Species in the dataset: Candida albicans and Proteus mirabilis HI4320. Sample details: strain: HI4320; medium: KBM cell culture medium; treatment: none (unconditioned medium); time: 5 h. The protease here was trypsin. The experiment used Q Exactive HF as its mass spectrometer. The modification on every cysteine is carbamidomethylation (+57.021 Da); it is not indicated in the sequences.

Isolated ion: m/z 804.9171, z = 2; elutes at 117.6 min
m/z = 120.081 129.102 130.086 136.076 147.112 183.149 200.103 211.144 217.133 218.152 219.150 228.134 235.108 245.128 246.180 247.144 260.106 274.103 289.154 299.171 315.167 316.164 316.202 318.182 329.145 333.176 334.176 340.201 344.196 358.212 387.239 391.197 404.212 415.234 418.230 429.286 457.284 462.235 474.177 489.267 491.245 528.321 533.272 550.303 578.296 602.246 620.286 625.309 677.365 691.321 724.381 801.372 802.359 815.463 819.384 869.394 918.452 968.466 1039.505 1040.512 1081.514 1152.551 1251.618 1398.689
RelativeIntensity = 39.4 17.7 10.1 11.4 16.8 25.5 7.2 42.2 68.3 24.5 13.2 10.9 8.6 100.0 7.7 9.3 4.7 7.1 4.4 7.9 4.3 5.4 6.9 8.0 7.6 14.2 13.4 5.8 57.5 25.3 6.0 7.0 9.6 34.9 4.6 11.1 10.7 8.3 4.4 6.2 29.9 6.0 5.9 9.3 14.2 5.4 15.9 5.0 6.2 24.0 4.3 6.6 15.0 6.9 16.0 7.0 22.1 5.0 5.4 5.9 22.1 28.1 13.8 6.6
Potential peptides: {"IPFVAYVQAESADAK": "99%"}
Chemical formula: C74H113N17O23
Intensity explained: 89%
Backbone bonds with an ion: 13 of 14
Protein match: Major fimbrial subunit (pmfA, Q04681)
Protein positions: 153-167
Species: Proteus mirabilis
Precursor neutral mass: 1607.820 Da
Order taken from the database: I1-P2
Assignments: 120.081 imm(F), 129.102 y1-H2O+, 130.086 y1-NH3+, 136.076 imm(Y), 147.112 y1+, 183.149 a2+, 200.103 internal QA, 211.144 b2+, 217.133 internal PF-CO, 218.152 y2+, 219.150 internal FV-CO, 228.134 internal VQ, 235.108 internal AY, 245.128 internal PF, 247.144 internal FV, 274.103 internal SAD, 299.171 internal VQA, 315.167 y3-H2O+, 318.182 internal FVA, 329.145 internal QAE, 333.176 y3+, 334.176 internal VAY, 340.201 b3-H2O+, 344.196 internal PFV, 358.212 b3+, 391.197 internal YVQ, 404.212 y4+, 415.234 internal PFVA, 429.286 a4+, 457.284 b4+, 462.235 internal AYVQ, 491.245 y5+, 528.321 b5+, 578.296 internal PFVAY, 620.286 y6+, 677.365 internal PFVAYV, 691.321 y7+, 801.372 y8-H2O+, 802.359 y8-NH3+, 819.384 y8+, 918.452 y9+, 1081.514 y10+, 1152.551 y11+, 1251.618 y12+, 1398.689 y13+